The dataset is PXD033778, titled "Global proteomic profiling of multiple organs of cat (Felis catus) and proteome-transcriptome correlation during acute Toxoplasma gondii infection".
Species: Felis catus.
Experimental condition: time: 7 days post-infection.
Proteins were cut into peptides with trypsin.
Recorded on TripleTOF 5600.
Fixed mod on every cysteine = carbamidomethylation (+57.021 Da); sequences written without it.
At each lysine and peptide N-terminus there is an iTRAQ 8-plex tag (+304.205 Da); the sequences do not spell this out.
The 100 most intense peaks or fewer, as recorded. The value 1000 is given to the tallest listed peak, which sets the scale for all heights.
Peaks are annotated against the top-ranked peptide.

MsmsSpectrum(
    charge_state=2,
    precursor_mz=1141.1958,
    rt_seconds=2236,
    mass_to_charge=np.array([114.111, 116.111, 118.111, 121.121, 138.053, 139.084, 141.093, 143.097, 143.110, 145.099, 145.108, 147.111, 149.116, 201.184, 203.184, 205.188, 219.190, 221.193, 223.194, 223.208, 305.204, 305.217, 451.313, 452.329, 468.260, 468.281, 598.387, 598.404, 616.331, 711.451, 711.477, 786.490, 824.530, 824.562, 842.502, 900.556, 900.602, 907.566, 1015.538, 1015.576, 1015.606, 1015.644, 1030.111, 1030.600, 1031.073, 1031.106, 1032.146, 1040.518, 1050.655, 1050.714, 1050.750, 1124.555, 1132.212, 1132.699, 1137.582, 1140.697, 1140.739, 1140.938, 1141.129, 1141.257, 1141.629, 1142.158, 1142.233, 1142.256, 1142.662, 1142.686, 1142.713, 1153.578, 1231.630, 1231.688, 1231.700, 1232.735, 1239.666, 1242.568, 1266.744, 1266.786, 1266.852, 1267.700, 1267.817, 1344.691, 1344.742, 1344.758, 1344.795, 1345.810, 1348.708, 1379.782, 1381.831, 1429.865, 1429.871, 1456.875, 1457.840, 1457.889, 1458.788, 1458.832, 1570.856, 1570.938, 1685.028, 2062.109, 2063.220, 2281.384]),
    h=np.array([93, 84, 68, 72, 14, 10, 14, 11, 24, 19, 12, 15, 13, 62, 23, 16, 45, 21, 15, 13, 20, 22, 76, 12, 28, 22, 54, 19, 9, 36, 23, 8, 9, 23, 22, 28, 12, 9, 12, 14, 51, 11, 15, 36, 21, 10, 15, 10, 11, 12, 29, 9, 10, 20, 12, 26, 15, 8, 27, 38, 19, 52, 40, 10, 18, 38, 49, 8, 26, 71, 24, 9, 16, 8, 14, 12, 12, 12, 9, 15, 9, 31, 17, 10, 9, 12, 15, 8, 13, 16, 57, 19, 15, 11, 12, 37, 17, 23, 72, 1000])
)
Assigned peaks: 451.313: y1; 598.387: y2; 711.477: y3; 824.562: y4; 1050.714: y6; 1266.786: y8; 1381.831: y9; 907.566: y10++; 468.281: b1; 1015.606: b3; 1231.688: b5; 1344.758: b6; 1457.840: b7; 1570.938: b8; 842.502: b9++; 1132.212: p-H2O++; 1132.699: p-NH3++; 2281.384: p; 114.111: reporter; 116.111: reporter; 118.111: reporter; 121.121: reporter; 1458.832: b7 isotope
Putative peptide: YKDTDLLILFK (prob. 0.99)
PTMs: only the fixed ones; Precursor mass error: -4.0 ppm; Share of listed intensity explained: 56%; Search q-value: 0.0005; Measured neutral mass: 2280.377 Da